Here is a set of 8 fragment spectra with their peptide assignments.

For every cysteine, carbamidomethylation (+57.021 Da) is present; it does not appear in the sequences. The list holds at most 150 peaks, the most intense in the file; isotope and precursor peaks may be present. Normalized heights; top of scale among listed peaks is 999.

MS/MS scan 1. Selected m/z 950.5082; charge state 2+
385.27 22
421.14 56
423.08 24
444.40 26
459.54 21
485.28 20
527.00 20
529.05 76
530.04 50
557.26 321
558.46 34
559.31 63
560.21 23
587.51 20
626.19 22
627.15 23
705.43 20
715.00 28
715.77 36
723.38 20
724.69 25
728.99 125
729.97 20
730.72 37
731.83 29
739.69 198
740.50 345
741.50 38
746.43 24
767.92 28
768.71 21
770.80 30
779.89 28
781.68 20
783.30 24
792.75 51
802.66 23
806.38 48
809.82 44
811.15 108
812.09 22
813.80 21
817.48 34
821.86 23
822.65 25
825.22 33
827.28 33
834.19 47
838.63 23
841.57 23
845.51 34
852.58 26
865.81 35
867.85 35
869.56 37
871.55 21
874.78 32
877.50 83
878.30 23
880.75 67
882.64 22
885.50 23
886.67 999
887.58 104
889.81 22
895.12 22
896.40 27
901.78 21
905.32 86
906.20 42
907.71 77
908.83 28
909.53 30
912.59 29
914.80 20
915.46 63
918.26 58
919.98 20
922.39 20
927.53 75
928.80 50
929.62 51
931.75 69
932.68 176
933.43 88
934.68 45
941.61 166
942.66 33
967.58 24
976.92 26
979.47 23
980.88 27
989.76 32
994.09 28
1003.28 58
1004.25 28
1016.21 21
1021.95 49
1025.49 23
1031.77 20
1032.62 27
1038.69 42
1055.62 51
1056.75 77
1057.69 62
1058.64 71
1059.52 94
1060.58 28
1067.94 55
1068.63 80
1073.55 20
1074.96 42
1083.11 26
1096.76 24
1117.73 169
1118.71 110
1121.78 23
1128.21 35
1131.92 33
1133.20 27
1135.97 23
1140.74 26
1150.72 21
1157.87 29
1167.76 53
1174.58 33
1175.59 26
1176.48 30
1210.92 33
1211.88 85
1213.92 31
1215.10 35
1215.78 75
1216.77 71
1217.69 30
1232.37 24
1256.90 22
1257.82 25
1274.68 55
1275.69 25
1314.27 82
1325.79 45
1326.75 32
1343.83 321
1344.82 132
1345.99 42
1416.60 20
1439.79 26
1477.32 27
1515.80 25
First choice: VREGDSVVIGQCRPLSK
Conf.: strong, 90%
Also possible: n/a
Peak labels:
385.27  b3
444.40  y4
557.26  b5
728.99  b13++
877.50  b16++
941.61  precursor-H2O++
1058.64  y9
1343.83  y12
1344.82  y12 iso1
1515.80  y14

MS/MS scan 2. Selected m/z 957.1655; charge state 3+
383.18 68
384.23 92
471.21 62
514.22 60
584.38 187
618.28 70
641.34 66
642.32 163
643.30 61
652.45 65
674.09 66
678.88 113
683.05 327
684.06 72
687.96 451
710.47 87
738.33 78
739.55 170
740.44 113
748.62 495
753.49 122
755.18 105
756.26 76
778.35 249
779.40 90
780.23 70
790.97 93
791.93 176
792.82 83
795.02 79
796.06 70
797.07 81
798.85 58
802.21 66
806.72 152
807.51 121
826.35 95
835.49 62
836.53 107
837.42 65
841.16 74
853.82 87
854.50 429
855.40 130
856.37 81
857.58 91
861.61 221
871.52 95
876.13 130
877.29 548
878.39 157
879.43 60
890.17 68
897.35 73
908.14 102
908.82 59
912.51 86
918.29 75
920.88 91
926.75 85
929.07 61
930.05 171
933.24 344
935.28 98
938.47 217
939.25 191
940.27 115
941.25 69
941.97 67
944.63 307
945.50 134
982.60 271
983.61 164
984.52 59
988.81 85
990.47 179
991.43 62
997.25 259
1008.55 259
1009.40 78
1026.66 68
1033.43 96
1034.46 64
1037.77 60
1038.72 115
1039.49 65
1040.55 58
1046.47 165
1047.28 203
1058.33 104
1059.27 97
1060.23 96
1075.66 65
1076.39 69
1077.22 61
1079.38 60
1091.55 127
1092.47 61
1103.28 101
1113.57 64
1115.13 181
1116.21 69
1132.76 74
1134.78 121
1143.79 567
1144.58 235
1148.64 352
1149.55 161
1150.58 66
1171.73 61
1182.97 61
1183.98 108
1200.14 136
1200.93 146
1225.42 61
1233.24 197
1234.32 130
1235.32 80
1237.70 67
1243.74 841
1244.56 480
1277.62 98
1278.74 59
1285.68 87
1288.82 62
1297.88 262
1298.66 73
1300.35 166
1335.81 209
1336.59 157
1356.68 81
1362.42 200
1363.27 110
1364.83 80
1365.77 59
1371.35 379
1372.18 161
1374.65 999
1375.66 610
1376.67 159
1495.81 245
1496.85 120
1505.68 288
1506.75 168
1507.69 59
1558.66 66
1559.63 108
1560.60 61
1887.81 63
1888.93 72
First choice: KAALSIGNVKPLGDMPEGTIVCNVEEK
Conf.: very strong, 99%
Also possible: n/a
Peak labels:
384.23  b4
471.21  b5
584.38  b6
618.28  y5
641.34  b7
683.05  b14++
687.96  y12++
739.55  b15-H2O++
748.62  b15++
753.49  y13++
778.35  y6
779.40  y6 iso1
797.07  b16++
836.53  b9-H2O
854.50  b9
855.40  b9 iso1
861.61  b17++
877.29  y7
878.39  y7 iso1
890.17  b18++
944.63  y17++
982.60  b10
983.61  b10 iso1
990.47  y8
991.43  y8 iso1
997.25  b20++
1008.55  y18++
1058.33  y19++
1091.55  y9
1092.47  y9 iso1
1115.13  y20++
1143.79  y21++
1148.64  y10
1149.55  y10 iso1
1200.14  y22++
1233.24  b24++
1243.74  y23++
1277.62  y11
1278.74  y11 iso1
1297.88  b25++
1300.35  y24++
1335.81  y25++
1356.68  y12-H2O
1362.42  b26++ or y26-H2O++
1364.83  b14
1365.77  b14 iso1
1371.35  y26++
1374.65  y12
1375.66  y12 iso1
1495.81  b15
1496.85  b15 iso1
1505.68  y13
1506.75  y13 iso1
1887.81  y17
1888.93  y17 iso1

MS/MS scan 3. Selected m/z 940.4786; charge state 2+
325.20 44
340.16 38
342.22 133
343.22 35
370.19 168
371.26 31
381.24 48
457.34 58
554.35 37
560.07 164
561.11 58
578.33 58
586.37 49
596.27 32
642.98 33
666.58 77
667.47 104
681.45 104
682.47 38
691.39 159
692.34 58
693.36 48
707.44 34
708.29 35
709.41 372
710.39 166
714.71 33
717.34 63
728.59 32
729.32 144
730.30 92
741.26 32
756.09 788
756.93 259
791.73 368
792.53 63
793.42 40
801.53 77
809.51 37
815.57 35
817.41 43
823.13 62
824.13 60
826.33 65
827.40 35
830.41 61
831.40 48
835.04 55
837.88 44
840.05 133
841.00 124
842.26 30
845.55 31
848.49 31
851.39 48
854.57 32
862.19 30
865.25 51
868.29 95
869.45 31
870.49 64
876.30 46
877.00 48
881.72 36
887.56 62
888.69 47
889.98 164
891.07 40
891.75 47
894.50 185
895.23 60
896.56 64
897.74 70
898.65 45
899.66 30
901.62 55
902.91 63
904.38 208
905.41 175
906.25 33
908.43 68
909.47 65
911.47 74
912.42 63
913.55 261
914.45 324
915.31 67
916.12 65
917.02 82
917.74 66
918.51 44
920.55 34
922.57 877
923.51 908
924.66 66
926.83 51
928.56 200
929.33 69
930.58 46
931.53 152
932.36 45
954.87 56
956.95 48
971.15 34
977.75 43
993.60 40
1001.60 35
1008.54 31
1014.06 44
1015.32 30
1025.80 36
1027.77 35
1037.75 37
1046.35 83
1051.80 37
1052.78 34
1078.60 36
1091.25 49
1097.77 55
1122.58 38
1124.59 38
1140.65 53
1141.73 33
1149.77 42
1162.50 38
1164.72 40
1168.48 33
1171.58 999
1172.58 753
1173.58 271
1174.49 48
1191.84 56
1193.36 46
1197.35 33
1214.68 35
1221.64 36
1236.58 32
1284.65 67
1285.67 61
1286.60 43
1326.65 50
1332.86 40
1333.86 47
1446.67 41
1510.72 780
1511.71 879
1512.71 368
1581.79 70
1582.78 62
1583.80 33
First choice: GAGLAPEIPEDLYFM(ox)IK
Conf.: very strong, 99%
Also possible: n/a
Peak labels:
342.22  a5
370.19  b5
371.26  b5 iso1
554.35  y4
578.33  b7-H2O
596.27  b7
681.45  a8
691.39  b8-H2O
692.34  b8-H2O iso1
709.41  b8
710.39  b8 iso1
717.34  y5
756.09  y12++
791.73  y13++
830.41  y6
928.56  y7-NH3
931.53  precursor-H2O++
1171.58  y9
1172.58  y9 iso1
1284.65  y10
1285.67  y10 iso1
1326.65  b13
1510.72  y12
1511.71  y12 iso1
1581.79  y13
1582.78  y13 iso1

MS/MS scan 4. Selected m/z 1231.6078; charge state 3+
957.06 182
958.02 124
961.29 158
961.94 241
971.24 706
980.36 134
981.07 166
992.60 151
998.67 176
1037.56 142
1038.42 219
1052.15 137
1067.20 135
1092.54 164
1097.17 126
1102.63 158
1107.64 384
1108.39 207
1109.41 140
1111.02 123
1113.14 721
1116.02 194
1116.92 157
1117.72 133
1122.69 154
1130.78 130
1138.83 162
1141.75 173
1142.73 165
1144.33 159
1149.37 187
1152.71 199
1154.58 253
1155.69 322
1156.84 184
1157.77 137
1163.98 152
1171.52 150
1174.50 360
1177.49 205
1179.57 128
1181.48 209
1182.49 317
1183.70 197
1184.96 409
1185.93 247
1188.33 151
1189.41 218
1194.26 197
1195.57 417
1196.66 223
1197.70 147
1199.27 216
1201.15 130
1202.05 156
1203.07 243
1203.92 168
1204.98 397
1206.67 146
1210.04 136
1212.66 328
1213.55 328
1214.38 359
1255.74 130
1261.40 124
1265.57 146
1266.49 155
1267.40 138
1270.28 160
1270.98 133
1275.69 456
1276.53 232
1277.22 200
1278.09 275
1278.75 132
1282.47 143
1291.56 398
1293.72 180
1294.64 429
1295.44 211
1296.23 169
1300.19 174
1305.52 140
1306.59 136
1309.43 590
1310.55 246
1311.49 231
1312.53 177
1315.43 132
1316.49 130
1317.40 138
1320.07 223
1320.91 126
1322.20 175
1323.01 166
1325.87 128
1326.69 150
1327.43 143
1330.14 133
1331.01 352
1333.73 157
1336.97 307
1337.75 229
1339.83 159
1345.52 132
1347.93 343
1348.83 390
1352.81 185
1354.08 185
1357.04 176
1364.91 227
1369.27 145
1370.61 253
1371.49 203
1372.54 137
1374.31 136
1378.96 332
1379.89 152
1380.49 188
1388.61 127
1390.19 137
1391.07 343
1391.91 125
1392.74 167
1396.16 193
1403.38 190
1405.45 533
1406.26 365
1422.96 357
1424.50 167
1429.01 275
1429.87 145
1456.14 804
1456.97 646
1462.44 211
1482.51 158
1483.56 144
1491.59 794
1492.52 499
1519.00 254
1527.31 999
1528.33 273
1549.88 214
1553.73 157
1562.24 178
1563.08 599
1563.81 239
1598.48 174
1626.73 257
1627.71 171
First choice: LDVNGAAAATNGGAAAGESVTVFVGNLSWSASEDDIKK
Conf.: strong, 90%
Also possible: n/a
Peak labels:
992.60  y9
1184.96  y22++
1255.74  y24++
1265.57  y11
1291.56  y25++
1405.45  y28++
1456.14  y29++
1491.59  y30++
1549.88  y14

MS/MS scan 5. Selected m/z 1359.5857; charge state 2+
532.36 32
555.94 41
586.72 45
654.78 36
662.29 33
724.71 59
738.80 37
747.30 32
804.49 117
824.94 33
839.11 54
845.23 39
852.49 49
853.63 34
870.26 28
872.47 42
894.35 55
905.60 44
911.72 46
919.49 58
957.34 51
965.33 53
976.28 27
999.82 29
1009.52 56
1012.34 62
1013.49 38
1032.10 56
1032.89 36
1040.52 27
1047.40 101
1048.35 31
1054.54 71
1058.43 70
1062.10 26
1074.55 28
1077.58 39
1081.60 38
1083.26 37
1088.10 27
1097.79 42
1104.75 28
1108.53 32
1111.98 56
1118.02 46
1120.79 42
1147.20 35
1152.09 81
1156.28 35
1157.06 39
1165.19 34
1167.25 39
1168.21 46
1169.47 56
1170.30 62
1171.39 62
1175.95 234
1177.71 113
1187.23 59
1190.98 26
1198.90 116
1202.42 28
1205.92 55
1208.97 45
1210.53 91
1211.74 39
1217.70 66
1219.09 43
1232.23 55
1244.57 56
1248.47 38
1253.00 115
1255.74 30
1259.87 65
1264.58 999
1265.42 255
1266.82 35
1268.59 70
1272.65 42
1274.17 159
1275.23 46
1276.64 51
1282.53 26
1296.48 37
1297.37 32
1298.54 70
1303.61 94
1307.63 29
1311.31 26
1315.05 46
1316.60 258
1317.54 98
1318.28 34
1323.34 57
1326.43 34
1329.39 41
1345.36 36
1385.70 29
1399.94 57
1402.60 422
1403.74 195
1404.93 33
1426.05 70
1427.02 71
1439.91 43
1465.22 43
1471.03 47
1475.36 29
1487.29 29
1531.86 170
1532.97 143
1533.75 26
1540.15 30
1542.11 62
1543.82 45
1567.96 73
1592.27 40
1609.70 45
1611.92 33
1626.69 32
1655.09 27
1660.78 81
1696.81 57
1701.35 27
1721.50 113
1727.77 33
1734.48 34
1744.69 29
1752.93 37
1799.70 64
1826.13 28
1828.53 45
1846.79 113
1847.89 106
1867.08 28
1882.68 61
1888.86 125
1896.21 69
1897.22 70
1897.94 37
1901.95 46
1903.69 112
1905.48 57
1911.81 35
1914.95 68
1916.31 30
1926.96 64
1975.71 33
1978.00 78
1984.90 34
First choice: AAAAAEEEEGEEEPEEQDGPQLFSR
Conf.: strong, 90%
Also possible: n/a
Peak labels:
747.30  y6
804.49  y7
872.47  b9
919.49  y8
1040.52  b11-H2O
1047.40  y9
1048.35  y9 iso1
1058.43  b11
1169.47  b12-H2O
1253.00  y22++
1298.54  b13-H2O
1316.60  b13
1317.54  b13 iso1
1402.60  y12
1403.74  y12 iso1
1531.86  y13
1532.97  y13 iso1
1660.78  y14
1799.70  b17
1846.79  y16
1847.89  y16 iso1

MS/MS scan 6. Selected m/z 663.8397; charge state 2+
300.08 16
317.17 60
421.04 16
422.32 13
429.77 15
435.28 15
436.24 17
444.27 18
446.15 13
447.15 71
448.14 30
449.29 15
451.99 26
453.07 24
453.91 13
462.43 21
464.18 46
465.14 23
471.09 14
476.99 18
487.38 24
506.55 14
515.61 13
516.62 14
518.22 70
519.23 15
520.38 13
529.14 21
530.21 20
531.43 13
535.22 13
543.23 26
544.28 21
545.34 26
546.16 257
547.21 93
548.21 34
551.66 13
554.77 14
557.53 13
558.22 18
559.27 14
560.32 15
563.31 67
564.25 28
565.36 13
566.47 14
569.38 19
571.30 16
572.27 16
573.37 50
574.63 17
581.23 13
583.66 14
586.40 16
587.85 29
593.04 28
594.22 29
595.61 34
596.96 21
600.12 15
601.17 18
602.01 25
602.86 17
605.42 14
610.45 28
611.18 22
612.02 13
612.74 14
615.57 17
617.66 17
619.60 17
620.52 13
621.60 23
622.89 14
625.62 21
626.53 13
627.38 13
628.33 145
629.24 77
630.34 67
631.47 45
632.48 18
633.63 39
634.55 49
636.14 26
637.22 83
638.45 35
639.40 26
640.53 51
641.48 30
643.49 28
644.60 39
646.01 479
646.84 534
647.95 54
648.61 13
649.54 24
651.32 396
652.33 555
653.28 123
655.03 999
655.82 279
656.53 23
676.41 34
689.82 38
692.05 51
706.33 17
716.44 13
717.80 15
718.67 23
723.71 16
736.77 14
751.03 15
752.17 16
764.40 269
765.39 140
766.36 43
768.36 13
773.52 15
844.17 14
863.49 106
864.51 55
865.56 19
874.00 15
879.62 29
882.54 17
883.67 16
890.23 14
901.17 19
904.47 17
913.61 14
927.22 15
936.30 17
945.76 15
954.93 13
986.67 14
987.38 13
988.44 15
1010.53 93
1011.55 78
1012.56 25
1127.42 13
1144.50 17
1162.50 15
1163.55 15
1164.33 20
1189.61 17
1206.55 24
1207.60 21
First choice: QGMFVLPFMTR
Conf.: strong, 95%
Also possible: n/a
Peak labels:
317.17  b3
447.15  b4-NH3
448.14  b4-NH3 iso1
464.18  b4
545.34  b5-H2O
546.16  b5-NH3
547.21  b5-NH3 iso1
563.31  b5
564.25  b5 iso1
651.32  y5
655.03  precursor-H2O++
676.41  b6
764.40  y6
765.39  y6 iso1
863.49  y7
864.51  y7 iso1
1010.53  y8

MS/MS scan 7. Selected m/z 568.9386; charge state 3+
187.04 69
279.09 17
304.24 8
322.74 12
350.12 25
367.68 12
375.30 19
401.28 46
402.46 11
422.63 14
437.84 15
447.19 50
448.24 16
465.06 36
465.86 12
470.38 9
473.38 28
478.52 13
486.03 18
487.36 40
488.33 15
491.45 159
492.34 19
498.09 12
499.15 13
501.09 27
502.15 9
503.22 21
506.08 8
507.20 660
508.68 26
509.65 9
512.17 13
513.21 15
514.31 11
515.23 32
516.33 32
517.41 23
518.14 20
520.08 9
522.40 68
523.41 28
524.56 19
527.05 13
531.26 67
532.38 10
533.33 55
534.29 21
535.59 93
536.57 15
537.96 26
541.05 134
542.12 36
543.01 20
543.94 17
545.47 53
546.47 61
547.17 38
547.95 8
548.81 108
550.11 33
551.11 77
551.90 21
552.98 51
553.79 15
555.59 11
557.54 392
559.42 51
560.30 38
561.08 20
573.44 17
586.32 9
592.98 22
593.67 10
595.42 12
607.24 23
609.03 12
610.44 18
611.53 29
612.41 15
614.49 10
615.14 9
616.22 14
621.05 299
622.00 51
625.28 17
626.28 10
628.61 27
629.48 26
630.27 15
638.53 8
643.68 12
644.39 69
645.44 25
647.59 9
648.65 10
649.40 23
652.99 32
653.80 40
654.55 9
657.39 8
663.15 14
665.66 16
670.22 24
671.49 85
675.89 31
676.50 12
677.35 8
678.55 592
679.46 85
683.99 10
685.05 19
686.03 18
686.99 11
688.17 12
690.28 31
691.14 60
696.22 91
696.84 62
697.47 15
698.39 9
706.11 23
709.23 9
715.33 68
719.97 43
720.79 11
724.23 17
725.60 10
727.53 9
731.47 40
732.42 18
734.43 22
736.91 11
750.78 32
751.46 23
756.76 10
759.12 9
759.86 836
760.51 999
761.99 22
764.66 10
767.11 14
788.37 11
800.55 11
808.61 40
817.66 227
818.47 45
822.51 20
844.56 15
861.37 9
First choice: ADYDCVHLSAGDLLR
Conf.: very strong, 99%
Also possible: n/a
Peak labels:
187.04  b2
350.12  b3
401.28  y3
402.46  y3 iso1
491.45  y9++
507.20  y13+++
516.33  y4
541.05  y10++
621.05  y11++
644.39  y6
645.44  y6 iso1
678.55  y12++
696.22  a6
731.47  y7
732.42  y7 iso1
759.86  y13++
817.66  y14++

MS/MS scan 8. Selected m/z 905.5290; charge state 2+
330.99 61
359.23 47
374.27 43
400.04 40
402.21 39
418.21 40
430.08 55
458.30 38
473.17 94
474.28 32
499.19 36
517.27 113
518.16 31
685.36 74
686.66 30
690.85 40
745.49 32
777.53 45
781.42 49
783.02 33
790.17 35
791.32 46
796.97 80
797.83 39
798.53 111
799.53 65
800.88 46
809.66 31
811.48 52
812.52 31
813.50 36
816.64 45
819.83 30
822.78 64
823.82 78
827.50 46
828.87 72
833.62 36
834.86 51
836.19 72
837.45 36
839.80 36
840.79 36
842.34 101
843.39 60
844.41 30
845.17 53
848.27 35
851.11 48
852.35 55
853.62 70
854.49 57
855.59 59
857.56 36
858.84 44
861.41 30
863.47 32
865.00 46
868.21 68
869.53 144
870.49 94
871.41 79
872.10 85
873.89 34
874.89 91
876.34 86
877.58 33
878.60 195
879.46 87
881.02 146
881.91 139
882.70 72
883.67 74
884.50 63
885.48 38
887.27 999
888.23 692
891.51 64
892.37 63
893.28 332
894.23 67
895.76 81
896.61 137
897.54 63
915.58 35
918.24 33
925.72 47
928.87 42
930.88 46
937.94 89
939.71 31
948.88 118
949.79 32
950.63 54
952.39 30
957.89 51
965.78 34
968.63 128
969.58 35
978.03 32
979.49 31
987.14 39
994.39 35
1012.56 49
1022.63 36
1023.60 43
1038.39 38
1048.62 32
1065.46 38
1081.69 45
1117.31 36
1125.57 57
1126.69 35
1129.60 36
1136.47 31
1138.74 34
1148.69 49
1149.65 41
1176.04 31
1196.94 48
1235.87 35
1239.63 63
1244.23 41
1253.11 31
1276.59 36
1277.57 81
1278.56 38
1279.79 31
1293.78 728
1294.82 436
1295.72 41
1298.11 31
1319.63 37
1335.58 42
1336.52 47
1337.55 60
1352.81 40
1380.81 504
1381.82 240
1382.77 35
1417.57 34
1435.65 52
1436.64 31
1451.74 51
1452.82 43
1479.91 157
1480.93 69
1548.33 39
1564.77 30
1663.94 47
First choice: GCIVSPDLAVLNLVIVK
Conf.: very strong, 99%
Also possible: n/a
Peak labels:
359.23  y3
402.21  a4
458.30  y4
499.19  b5-H2O
517.27  b5
518.16  b5 iso1
685.36  y6
798.53  y7
799.53  y7 iso1
842.34  b8
843.39  b8 iso1
896.61  precursor-H2O++
968.63  y9
969.58  y9 iso1
1012.56  b10
1081.69  y10
1125.57  b11
1126.69  b11 iso1
1239.63  b12
1293.78  y12
1294.82  y12 iso1
1380.81  y13
1381.82  y13 iso1
1451.74  b14
1452.82  b14 iso1
1479.91  y14
1480.93  y14 iso1
1564.77  b15
1663.94  b16

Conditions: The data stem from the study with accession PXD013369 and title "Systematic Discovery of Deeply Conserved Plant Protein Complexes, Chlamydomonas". Species of origin: Chlamydomonas reinhardtii. The digest was prepared with trypsin. Low-resolution MS/MS; allow 0.5 m/z on fragment masses.